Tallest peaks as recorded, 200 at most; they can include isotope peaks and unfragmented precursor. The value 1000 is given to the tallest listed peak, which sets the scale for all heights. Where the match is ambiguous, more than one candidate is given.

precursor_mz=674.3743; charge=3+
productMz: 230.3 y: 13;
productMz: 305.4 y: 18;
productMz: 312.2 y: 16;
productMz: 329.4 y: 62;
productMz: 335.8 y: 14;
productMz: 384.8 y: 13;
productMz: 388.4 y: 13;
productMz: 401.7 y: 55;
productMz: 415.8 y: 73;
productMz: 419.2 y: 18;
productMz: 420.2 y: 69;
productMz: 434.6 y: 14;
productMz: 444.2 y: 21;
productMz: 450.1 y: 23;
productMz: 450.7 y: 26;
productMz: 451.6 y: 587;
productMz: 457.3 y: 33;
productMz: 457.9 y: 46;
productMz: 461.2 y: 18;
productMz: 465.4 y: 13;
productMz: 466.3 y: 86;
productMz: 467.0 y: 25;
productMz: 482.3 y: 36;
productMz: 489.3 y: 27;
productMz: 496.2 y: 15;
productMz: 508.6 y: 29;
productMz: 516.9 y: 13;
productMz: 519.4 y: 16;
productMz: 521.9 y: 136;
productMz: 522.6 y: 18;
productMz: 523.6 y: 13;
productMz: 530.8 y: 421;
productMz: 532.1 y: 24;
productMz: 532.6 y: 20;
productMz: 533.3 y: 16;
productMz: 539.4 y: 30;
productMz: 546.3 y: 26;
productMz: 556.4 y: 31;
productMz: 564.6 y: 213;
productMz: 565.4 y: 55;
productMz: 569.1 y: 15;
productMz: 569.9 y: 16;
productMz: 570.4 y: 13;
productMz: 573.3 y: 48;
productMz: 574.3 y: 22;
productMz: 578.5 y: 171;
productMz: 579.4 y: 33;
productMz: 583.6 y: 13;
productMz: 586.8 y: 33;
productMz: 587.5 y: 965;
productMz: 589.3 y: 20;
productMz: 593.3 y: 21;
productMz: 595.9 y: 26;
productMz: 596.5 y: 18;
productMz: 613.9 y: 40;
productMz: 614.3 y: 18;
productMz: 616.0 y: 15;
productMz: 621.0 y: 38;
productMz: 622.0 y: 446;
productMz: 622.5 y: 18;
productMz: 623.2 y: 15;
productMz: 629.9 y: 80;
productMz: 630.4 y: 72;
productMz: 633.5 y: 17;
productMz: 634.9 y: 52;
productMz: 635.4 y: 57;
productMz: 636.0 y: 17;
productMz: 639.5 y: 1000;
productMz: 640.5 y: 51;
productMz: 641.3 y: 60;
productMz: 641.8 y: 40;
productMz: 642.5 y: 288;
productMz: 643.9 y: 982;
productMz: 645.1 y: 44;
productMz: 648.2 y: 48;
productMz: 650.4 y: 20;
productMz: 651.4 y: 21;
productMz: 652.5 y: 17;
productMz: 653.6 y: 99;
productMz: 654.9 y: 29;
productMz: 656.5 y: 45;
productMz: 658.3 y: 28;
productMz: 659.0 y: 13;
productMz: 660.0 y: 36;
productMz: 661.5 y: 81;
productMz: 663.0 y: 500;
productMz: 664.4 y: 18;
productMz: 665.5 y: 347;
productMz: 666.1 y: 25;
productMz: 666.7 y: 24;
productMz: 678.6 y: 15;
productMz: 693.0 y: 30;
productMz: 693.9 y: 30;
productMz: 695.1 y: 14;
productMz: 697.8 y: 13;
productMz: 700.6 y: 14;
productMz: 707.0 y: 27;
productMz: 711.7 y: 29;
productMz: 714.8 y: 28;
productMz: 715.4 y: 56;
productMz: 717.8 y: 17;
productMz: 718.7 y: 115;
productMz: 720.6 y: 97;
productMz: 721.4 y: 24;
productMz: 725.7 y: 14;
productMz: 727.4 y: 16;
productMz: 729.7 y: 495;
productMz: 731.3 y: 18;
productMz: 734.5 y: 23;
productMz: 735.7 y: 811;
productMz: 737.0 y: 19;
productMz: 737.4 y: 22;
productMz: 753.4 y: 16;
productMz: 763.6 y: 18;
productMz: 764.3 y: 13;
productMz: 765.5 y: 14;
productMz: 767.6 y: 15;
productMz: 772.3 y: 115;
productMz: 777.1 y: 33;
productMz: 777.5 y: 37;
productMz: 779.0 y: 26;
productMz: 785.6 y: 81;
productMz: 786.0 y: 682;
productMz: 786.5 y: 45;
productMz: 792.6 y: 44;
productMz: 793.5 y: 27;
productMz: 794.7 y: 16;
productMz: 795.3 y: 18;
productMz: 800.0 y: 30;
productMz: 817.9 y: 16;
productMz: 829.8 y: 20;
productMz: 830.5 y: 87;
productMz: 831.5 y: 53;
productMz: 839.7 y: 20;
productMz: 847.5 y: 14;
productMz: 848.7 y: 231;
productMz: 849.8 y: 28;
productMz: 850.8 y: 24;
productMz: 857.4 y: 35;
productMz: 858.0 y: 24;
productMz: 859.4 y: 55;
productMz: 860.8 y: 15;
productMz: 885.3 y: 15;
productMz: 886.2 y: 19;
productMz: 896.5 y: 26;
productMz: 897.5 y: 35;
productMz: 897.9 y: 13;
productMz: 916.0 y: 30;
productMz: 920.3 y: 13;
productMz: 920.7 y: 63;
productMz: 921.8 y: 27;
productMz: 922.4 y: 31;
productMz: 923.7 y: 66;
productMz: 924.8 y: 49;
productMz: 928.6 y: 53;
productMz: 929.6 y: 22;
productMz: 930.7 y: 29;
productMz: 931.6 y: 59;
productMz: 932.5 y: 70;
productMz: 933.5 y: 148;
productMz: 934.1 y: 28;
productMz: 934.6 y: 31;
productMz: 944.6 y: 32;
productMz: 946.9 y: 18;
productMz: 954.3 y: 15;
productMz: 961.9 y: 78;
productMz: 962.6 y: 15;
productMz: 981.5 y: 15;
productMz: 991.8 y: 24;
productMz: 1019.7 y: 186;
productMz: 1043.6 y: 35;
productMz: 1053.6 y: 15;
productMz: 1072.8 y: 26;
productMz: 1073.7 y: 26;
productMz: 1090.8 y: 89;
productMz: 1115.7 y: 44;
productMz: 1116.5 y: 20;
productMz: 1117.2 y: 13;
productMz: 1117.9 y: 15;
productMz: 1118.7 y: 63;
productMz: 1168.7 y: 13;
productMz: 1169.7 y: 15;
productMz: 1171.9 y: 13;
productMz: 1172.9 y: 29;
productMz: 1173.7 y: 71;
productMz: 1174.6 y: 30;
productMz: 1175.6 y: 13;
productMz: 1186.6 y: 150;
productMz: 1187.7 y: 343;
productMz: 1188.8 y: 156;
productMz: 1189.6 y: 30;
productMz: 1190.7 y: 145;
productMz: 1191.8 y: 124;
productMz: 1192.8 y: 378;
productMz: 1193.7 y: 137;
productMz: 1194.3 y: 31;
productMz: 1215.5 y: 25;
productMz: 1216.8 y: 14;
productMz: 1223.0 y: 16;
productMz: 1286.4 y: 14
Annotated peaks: 451.6 y1; 564.6 y2; 735.7 y4; 848.7 y5; 961.9 y6; 1090.8 y7; 830.5 b4; 931.6 b5; 466.3 b5++; 530.8 b6++; 1173.7 b7; 587.5 b7++; 643.9 b8++; 729.7 b10++; 786.0 b11++; 661.5 y3-NH3; 718.7 y4-NH3; 521.9 b6-H2O++; 578.5 b7-H2O++; 720.6 b10-H2O++; 831.5 b4 iso1; 849.8 y5 iso1; 1174.6 b7 iso1
Candidate: [TMTpro]-C[Carbamidomethyl]NNHTELLGNLK[TMTpro] (firm, 99%)
Formula: C74[13C]14H147N21[15N]4O26S
Calculated mass: 2020.1021 Da
Matched intensity: 42%
Bond coverage: 7 of 11
Order taken from the database: C1-H4, G9-N10

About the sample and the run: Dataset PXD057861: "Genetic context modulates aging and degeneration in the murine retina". The sample was prepared from Mus musculus. Experimental condition: material: retina; mixed conditions: nine mouse strains at 4, 12 and 18 months, both sexes, plus pooled carrier channel. Enzyme used for proteolysis: trypsin. The instrument in this experiment was Orbitrap Eclipse; ions were fragmented by CID. Low-resolution MS/MS; allow 0.5 m/z on fragment masses.